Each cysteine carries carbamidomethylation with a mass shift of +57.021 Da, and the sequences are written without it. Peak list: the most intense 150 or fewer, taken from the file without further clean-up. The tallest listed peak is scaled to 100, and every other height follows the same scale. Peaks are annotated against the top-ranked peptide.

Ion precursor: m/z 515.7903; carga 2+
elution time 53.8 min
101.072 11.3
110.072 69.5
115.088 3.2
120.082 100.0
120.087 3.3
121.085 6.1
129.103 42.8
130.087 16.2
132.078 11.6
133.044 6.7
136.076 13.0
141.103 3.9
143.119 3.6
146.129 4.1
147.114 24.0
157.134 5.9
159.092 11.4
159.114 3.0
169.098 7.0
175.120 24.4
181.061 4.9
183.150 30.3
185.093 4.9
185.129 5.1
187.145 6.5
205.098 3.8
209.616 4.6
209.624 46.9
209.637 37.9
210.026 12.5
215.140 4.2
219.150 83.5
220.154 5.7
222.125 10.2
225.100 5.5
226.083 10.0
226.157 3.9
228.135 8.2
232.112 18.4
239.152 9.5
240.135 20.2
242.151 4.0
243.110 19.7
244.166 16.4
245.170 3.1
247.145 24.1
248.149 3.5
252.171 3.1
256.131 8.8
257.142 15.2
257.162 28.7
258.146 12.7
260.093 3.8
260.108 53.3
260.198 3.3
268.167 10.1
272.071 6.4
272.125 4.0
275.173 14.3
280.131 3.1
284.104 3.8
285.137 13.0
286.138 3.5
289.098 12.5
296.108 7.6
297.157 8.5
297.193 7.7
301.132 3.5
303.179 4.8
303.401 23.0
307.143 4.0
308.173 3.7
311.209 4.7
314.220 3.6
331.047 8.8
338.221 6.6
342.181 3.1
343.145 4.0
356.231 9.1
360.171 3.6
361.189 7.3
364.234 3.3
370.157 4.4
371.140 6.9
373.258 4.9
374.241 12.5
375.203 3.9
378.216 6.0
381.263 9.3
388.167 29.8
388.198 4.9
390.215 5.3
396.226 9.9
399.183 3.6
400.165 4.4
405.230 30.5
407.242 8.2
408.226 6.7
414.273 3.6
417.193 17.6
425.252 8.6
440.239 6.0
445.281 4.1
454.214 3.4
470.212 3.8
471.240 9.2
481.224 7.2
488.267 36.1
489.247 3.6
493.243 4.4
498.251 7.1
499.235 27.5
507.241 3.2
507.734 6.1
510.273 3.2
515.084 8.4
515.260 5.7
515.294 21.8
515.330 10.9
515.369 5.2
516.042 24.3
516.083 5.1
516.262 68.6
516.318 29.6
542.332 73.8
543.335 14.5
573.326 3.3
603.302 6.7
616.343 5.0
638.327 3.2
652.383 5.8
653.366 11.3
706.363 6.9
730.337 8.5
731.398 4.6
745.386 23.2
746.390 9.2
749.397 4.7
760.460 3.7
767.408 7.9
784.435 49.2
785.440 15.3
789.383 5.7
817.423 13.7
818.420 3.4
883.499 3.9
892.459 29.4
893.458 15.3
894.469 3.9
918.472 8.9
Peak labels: 101.07 immonium Q, 120.08 immonium F, 121.09 immonium F isotope, 129.10 y1-H2O, 130.09 y1-NH3, 147.11 y1, 219.15 a2, 220.15 a2 isotope, 247.15 b2, 248.15 b2 isotope, 257.16 y2-H2O, 268.17 internal-PAV, 275.17 y2, 297.16 internal-QPA, 342.18 internal-VNQ, 356.23 y3-H2O, 361.19 b3, 374.24 y3, 396.23 internal-QPAV, 445.28 y4, 471.24 b4-H2O, 489.25 b4, 542.33 y5, 543.34 y5 isotope, 653.37 y6-NH3, 767.41 y7-NH3, 784.44 y7, 785.44 y7 isotope, 883.50 y8
Possible identities: {"FVNQPAVQK": "99%"}
Chemical formula: C47H75N13O13; Theoretical neutral mass: 1029.5607 Da; Precursor error: +5.2 ppm; Matched intensity: 32%; Bonds covered: 8 of 8; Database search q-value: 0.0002; Protein: Enoyl-CoA delta isomerase 1, mitochondrial (Dmel\CG4598, Q9VL68); Location: 257-265; Protein's organism: Drosophila melanogaster; Measured neutral mass: 1029.566 Da; Stretches of unproven order: none

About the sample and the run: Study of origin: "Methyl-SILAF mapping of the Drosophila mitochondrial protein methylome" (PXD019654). Organism: Drosophila melanogaster. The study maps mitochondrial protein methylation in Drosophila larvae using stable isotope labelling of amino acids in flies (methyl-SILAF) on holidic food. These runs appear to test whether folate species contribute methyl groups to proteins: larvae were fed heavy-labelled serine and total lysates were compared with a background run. Proteins were cut into peptides with trypsin. The technique used to fragment the peptides was HCD.